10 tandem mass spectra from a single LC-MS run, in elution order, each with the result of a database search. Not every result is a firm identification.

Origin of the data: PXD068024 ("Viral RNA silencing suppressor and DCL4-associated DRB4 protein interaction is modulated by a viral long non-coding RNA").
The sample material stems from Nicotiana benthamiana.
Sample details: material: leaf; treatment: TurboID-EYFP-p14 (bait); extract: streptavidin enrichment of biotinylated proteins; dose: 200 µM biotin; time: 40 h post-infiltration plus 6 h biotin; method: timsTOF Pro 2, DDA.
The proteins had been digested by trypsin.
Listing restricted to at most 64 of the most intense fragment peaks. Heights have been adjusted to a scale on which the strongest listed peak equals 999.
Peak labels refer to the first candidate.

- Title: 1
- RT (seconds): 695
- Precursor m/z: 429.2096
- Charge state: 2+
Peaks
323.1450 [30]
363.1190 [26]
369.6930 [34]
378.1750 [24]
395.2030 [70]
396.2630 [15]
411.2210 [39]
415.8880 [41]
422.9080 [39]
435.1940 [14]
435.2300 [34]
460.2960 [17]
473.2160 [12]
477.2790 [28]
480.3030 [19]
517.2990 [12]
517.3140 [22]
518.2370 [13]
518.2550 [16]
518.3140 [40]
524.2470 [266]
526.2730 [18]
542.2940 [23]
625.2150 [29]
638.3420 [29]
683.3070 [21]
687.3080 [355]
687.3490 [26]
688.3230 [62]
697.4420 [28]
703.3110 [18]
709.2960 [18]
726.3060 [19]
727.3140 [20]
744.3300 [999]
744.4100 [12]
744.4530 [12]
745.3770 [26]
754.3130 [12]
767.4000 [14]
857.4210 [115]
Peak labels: 378.1750 y3-NH3, 395.2030 y3, 524.2470 y4, 683.3070 b6, 687.3080 y5, 744.3300 y6
Peptide call: LGYEGYR (prob. 0.99)

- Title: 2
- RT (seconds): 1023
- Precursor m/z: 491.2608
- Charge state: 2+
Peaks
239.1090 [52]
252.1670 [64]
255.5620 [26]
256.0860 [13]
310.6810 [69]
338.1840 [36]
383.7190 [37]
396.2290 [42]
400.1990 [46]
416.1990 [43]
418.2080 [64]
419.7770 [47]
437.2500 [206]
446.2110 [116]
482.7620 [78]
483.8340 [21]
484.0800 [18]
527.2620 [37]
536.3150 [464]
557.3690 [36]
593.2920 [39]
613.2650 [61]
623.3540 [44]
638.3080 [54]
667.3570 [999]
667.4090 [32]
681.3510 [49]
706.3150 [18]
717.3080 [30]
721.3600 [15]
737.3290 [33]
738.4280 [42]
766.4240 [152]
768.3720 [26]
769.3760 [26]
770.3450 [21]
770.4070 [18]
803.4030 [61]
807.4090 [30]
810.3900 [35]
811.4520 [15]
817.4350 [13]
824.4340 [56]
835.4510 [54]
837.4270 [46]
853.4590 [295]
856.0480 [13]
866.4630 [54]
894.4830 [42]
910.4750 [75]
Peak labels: 338.1840 y2, 383.7190 y6²⁺, 418.2080 a5, 437.2500 y3, 446.2110 b5, 527.2620 b6-H2O, 536.3150 y4, 667.3570 y5, 766.4240 y6, 807.4090 b8, 835.4510 y7-H2O, 853.4590 y7, 910.4750 y8
Peptide call: AGSVMVVYR (prob. 0.99)

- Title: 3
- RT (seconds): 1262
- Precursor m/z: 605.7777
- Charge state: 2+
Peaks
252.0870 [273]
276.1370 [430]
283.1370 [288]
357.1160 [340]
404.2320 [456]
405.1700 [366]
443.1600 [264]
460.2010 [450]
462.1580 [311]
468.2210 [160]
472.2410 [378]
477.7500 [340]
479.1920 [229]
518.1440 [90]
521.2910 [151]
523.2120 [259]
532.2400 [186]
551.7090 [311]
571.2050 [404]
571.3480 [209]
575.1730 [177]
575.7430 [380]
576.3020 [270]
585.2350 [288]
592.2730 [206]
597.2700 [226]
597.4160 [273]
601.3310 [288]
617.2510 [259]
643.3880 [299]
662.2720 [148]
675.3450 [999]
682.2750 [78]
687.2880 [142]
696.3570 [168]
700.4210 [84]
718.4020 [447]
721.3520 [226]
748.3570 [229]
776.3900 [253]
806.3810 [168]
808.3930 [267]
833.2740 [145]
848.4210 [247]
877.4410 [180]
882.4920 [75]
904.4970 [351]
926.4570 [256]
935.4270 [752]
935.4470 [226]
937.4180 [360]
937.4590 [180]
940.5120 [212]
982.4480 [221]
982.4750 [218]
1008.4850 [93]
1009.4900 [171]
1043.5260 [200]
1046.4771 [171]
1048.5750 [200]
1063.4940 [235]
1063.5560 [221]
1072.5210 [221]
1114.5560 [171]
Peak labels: 276.1370 b2, 404.2320 y3, 405.1700 b3, 468.2210 y8²⁺, 532.2400 y9²⁺, 597.2700 prec-NH3²⁺, 675.3450 y6, 806.3810 y7, 935.4270 y8, 1046.4771 y9-NH3, 1063.4940 y9
Peptide call: FQEMAEAAWK (prob. 0.95)

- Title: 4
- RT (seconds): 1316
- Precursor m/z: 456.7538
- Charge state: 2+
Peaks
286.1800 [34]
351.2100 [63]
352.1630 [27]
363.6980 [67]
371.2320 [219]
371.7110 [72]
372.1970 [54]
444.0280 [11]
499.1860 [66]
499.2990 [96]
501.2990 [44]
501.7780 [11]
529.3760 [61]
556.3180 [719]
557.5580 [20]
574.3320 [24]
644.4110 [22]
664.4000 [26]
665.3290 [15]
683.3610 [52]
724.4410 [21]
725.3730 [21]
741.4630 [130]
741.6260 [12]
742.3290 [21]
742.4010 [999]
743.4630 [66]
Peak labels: 499.2990 y4, 556.3180 y5, 725.3730 y6-NH3, 742.4010 y6
Peptide call: AVWGPLNR (prob. 0.90)

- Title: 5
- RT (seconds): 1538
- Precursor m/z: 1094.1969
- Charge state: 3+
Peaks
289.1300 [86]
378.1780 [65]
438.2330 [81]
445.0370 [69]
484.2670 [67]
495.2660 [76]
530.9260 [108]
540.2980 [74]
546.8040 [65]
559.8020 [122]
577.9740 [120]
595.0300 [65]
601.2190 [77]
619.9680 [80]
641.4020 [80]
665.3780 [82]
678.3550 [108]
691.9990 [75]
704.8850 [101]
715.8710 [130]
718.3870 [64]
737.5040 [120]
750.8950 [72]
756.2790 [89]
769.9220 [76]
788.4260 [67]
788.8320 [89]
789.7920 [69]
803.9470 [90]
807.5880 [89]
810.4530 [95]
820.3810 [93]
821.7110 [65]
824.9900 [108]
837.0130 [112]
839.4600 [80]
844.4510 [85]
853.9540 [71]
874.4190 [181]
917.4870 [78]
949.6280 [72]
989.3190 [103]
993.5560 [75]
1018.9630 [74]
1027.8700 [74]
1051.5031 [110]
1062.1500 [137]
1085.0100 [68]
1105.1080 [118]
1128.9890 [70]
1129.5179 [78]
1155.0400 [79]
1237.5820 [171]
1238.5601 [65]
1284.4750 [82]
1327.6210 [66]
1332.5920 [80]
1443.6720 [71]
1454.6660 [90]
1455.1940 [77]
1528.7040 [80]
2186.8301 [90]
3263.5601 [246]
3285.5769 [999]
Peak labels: 678.3550 b7-H2O, 844.4510 b17-H2O²⁺, 874.4190 y8, 917.4870 b18²⁺, 1128.9890 y21²⁺, 1332.5920 y12, 1454.6660 b28²⁺
Peptide call: APNLSNVISKPEPSTVAQDDEDVDETGVEPK (prob. 0.60); else another sequence or form (prob. 0.40)

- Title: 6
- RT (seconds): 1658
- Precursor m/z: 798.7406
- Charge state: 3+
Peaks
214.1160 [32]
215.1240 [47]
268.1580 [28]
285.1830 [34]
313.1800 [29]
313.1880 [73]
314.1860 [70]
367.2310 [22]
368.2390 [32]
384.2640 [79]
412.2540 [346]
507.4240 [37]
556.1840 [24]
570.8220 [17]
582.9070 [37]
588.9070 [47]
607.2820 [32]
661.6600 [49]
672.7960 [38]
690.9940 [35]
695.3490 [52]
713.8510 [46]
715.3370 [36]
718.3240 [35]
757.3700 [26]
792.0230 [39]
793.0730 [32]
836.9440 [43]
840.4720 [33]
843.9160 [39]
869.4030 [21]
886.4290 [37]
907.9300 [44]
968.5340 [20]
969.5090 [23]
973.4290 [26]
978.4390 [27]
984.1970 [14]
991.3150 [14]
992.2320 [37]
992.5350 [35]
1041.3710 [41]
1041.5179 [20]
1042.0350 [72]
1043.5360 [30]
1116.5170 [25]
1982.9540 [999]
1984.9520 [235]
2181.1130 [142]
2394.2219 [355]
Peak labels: 214.1160 b2, 313.1880 b3, 367.2310 int(VVPA), 412.2540 b4, 713.8510 b13²⁺, 793.0730 prec-NH3³⁺, 907.9300 y15²⁺, 1041.5179 y18²⁺, 1982.9540 y17, 2181.1130 y19
Peptide call: VNVVPAEEKTTEEEPFLYATK (prob. 0.90)

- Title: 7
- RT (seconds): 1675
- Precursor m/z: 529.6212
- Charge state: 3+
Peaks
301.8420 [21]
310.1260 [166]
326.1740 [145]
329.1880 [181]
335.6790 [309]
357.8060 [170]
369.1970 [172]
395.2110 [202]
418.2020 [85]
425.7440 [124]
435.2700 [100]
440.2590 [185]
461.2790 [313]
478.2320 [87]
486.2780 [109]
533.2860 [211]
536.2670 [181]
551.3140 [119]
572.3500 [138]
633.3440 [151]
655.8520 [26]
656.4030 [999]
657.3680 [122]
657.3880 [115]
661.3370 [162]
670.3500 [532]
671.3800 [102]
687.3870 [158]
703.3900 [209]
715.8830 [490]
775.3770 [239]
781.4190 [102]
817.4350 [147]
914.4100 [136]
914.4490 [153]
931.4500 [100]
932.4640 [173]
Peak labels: 335.6790 b6²⁺, 656.4030 y6, 670.3500 b6, 715.8830 y12²⁺, 817.4350 b7, 914.4490 b8-NH3, 931.4500 b8
Peptide call: GVLREDFNPVEIAK (prob. 0.90)

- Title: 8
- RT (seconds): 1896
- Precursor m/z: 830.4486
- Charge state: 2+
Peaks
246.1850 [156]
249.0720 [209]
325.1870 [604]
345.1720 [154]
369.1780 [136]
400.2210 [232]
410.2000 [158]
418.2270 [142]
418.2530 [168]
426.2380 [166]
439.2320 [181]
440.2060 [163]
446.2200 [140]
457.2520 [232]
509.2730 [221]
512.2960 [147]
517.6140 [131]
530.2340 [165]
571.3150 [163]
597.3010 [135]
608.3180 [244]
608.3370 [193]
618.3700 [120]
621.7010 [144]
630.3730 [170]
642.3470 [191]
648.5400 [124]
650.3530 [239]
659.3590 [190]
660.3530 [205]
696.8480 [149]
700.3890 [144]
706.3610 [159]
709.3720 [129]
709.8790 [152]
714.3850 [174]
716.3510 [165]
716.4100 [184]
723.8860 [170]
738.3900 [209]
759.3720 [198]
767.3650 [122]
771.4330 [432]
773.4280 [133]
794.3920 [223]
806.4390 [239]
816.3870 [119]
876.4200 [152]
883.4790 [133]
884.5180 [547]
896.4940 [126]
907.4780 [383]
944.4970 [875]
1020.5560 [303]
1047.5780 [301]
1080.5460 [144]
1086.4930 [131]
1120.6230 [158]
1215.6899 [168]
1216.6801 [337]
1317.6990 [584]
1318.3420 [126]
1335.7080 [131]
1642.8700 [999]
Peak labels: 325.1870 b3-H2O, 630.3730 y5, 650.3530 y11-H2O²⁺, 659.3590 y11²⁺, 714.3850 y12-H2O²⁺, 716.4100 b6, 773.4280 b7, 883.4790 b8-H2O, 944.4970 y8, 1317.6990 y11
Peptide call: LTQPYIGQELLQEK (prob. 0.90)

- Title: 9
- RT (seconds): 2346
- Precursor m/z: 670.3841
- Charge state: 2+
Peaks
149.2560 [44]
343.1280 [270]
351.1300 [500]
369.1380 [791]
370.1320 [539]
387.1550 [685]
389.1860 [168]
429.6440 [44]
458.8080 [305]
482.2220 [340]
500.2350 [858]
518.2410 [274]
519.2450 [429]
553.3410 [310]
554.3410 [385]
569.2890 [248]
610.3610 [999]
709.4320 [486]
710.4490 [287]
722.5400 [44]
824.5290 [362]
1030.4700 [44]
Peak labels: 387.1550 b4-H2O, 500.2350 b5-H2O, 518.2410 b5, 553.3410 y5, 610.3610 y6, 709.4320 y7
Peptide call: (+42.01)-SSTSLLVGPPALR (prob. 0.90)

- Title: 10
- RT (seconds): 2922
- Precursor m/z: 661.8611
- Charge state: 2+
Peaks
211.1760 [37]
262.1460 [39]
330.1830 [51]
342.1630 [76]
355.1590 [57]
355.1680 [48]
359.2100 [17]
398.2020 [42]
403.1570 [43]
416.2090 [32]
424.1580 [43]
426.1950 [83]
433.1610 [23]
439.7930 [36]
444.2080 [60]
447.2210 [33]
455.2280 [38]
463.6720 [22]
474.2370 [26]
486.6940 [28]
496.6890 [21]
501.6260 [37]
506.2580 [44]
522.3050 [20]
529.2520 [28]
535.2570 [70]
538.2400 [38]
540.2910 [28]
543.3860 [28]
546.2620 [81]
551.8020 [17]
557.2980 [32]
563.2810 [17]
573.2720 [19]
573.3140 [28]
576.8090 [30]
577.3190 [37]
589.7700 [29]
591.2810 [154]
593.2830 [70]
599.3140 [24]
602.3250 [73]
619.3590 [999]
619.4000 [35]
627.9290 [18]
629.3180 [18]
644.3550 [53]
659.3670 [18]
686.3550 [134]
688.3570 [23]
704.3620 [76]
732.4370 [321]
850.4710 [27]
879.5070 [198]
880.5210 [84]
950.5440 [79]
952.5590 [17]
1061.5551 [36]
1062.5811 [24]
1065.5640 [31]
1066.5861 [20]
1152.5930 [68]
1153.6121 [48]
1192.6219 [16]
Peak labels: 262.1460 y2, 355.1590 b4-H2O, 426.1950 b5-H2O, 444.2080 b5, 447.2210 int(DAFI), 522.3050 y4, 563.2810 a6, 573.2720 b6-H2O, 576.8090 y10²⁺, 591.2810 b6, 602.3250 y5-NH3, 619.3590 y5, 686.3550 b7-H2O, 704.3620 b7, 732.4370 y6, 879.5070 y7, 950.5440 y8, 1061.5551 b10, 1065.5640 y9, 1152.5930 y10
Peptide call: GLSDAFIPLFSR (prob. 0.99)